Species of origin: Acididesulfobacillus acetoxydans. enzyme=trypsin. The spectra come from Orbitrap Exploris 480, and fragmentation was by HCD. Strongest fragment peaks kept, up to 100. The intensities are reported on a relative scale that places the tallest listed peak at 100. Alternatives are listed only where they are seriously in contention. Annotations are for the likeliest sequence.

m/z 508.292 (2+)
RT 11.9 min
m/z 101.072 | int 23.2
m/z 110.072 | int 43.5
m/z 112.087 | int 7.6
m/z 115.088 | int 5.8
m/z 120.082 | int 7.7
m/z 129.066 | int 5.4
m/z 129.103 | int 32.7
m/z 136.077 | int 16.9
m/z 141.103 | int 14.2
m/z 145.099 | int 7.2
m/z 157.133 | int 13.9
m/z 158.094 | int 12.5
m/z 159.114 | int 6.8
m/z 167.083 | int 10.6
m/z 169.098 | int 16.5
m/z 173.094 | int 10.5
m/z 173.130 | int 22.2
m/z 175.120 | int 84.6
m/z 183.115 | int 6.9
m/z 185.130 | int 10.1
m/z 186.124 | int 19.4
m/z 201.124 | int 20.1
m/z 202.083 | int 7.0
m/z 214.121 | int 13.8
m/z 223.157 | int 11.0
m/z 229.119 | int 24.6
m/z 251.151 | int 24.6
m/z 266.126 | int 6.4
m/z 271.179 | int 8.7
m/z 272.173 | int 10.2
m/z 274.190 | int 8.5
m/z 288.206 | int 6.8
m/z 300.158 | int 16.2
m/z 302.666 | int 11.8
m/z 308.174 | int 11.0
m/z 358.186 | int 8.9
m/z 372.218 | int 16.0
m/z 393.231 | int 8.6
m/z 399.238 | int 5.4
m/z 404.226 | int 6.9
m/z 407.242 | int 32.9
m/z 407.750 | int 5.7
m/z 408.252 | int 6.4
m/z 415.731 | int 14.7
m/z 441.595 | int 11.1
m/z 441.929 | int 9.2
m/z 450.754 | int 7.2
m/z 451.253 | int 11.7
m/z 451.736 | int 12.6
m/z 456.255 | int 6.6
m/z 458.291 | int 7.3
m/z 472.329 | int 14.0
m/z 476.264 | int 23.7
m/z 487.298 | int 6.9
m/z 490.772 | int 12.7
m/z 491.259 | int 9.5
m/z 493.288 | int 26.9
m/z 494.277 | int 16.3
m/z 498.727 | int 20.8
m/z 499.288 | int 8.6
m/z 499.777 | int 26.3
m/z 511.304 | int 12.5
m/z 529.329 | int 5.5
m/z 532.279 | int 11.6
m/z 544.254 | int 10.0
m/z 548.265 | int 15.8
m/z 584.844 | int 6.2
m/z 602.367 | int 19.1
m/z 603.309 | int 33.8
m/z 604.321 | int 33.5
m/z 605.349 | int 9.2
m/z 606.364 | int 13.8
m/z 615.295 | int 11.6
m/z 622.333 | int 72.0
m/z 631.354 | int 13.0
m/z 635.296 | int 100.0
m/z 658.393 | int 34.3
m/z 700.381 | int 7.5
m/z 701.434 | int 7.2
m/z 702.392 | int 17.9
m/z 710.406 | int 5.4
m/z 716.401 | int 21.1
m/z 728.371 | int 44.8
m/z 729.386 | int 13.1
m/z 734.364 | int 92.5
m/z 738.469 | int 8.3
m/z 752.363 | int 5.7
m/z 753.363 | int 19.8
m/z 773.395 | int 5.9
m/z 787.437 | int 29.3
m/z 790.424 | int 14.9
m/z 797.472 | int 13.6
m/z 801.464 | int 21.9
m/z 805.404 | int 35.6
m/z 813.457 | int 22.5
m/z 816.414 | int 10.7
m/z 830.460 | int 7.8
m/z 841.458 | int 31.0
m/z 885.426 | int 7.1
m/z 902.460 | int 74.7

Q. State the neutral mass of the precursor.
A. 1014.569 Da, i.e. (m/z − 1.00728) × 2.

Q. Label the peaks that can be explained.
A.
175.120,y1
288.206,y2
472.329,y4
658.393,y6
407.750,y7++
202.083,b2
358.186,b3
544.254,b5
615.295,b6
728.371,b7
841.458,b8
158.094,y1-NH3
271.179,y2-NH3
797.472,y7-NH3
399.238,y7-NH3++
456.255,y8-NH3++
700.381,a7
499.288,prec-H2O++
499.777,prec-NH3++
112.087,Imm-R-NH3

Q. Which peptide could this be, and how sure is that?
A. SNRGEALIR
How sure: 99%

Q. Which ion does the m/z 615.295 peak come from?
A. The ion observed at m/z 615.295 is b6. It represents the first 6 residues (SNRGEA), charge 1+.

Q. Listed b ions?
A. b2, b3, b5, b6, b7 and b8.

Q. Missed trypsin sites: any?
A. Total missed: 1 (after R3).